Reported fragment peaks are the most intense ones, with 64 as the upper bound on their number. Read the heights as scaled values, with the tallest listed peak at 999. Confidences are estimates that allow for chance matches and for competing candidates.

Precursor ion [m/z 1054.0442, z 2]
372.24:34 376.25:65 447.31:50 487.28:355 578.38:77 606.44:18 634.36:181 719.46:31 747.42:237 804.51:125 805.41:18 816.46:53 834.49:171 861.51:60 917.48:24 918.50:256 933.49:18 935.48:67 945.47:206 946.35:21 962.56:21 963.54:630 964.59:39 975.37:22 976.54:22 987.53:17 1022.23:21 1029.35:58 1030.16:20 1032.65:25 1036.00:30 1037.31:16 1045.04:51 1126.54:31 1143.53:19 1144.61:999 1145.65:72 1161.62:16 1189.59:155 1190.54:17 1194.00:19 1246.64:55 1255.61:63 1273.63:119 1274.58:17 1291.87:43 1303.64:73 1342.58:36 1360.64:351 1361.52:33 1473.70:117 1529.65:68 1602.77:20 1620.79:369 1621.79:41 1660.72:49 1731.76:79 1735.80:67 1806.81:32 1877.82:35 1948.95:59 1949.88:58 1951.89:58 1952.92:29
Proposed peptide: (tmt)-AADFLSEPEGGPEMAK(tmt), probability 99%
PTMs: a TMT 6/10/11-plex tag on the N-terminus and a TMT 6/10/11-plex tag on K16; Formula: C87[13C]8H149N19[15N]2O30S; Mass error: +1.4 ppm; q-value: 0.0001; Source protein: E3 ubiquitin-protein ligase RNF213 (RNF213, Q63HN8); Organism: Homo sapiens; Precursor neutral mass: 2106.074 Da; Order not fixed by the main ion series: P8-E9, P12-E13
Fragment assignments: b2 (372.24); y1 (376.25); y2 (447.31); b3 (487.28); y3 (578.38); b4 (634.36); a5 (719.46); b5 (747.42); y5 (804.51); y5 isotope (805.41); b6-H2O (816.46); b6 (834.49); y6 (861.51); y7 (918.50); a7 (935.48); b7-H2O (945.47); b7-H2O isotope (946.35); b7 (963.54); b7 isotope (964.59); a8 (1032.65); precursor-H2O++ (1045.04); y9-H2O (1126.54); y9 (1144.61); y9 isotope (1145.65); b9 (1189.59); b9 isotope (1190.54); b10 (1246.64); y10-H2O (1255.61); y10 (1273.63); y10 isotope (1274.58); b11 (1303.64); y11-H2O (1342.58); y11 (1360.64); y11 isotope (1361.52); y12 (1473.70); b13 (1529.65); y13-H2O (1602.77); y13 (1620.79); y13 isotope (1621.79); b14 (1660.72); b15 (1731.76); y14 (1735.80); y15 (1806.81)

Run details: Sample source (organism): Homo sapiens. Experimental condition: run type: fraction series; strain: Jurkat; material: cells; health: T-cell acute lymphoblastic leukemia cell line; time: 4 hours; tmt channels: vehicle (DMSO) x3, ALV1 1 µM, ALV2 1 µM; fraction: 3. The sample was digested using trypsin. Fragmentation by CID; spectra measured on Orbitrap Fusion Lumos. Fragment tolerance: 0.5 m/z.